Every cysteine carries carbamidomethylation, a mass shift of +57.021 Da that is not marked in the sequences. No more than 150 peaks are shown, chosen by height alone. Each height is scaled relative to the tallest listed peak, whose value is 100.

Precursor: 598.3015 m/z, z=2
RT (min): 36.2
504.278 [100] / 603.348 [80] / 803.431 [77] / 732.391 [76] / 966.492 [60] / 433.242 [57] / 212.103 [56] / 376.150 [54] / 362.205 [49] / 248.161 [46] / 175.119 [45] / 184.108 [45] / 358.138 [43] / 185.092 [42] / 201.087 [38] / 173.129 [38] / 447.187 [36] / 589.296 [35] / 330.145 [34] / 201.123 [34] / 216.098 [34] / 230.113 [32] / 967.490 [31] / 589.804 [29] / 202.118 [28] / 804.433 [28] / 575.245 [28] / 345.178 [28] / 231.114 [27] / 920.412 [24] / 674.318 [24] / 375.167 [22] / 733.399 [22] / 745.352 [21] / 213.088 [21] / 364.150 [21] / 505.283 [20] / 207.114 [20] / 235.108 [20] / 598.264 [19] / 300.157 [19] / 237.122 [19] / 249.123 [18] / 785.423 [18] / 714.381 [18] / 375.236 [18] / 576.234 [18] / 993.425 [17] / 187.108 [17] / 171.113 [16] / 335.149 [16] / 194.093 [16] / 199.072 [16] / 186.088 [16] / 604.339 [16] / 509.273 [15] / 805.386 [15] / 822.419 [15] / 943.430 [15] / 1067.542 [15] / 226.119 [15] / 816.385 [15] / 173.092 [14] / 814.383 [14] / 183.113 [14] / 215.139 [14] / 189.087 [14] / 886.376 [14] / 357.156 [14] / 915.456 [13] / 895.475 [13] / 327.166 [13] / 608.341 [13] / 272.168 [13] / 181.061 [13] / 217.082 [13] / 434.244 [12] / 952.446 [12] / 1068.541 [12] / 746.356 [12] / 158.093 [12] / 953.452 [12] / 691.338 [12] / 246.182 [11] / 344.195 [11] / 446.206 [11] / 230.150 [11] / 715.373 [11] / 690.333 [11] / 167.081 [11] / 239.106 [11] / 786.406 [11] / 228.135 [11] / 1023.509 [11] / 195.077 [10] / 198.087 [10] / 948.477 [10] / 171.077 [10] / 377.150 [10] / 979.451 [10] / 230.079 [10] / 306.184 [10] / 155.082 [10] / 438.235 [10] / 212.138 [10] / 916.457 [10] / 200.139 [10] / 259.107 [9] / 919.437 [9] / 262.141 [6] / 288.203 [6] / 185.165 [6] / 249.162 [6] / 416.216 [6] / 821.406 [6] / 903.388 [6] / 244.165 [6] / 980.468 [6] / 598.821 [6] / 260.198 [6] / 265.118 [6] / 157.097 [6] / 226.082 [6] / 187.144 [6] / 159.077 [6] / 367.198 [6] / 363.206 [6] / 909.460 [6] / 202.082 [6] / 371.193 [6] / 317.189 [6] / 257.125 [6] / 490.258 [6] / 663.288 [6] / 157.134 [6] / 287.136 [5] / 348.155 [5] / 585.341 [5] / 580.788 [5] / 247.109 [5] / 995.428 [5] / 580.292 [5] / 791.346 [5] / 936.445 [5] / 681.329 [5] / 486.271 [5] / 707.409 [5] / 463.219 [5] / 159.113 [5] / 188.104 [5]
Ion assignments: y2 +TK (248.161); y3 +N (362.205); y4 +A (433.242); y5 +A (504.278); y6 +V (603.348); y7 +E (732.391); y8 +A (803.431); y9 +Y (966.492); y10 +T (1067.542); b2 +QT (230.113); y2-H2O (230.150); y3-H2O (344.195); y3-NH3 (345.178); y4-NH3 (416.216); y5-H2O (486.271); y6-H2O (585.341); y7-H2O (714.381); y8-H2O (785.423); y8-NH3 (786.406); y9-H2O (948.477); b2-H2O (212.103); b2-NH3 (213.088); b3-H2O (375.167); b3-NH3 (376.150); b4-H2O (446.206); b4-NH3 (447.187); b5-H2O (575.245); b5-NH3 (576.234); b6-H2O (674.318); b7-H2O (745.352); b8-H2O (816.385); a2 (202.118); precursor-H2O++ (589.296); internal AN-CO (158.093); internal VA (171.113); internal AE-CO (173.092); internal AN (186.088); internal NT-CO (188.104); internal NT-H2O (198.087); internal AE (201.087); internal YA-CO (207.114); internal NT (216.098); internal YA (235.108); internal TY-CO (237.122); internal TY-H2O (247.109); internal AAN (257.125); internal TY (265.118); internal ANT (287.136); internal AEV (300.157); internal YAE (364.150); internal AEVA (371.193); internal YAEV (463.219); y2 M+1 (249.162); y3 M+1 (363.206); b3-NH3 M+1 (377.150); y4 M+1 (434.244); y5 M+1 (505.283); y7 M+1 (733.399); b7-H2O M+1 (746.356); y8 M+1 (804.433); y9 M+1 (967.490); y10 M+1 (1068.541)
Best candidate: QTYAEVAANTK [confident, 99%]
Chemical formula: C51H82N14O19; Theoretical neutral mass: 1194.5881 Da; Error: +0.3 ppm; Explained intensity: 57%; Bonds covered: 9 of 10; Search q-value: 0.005; Precursor neutral mass: 1194.588 Da; Stretches of unproven order: T10-K11

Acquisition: The digestion used trypsin. Mass spectrometer used: Q Exactive.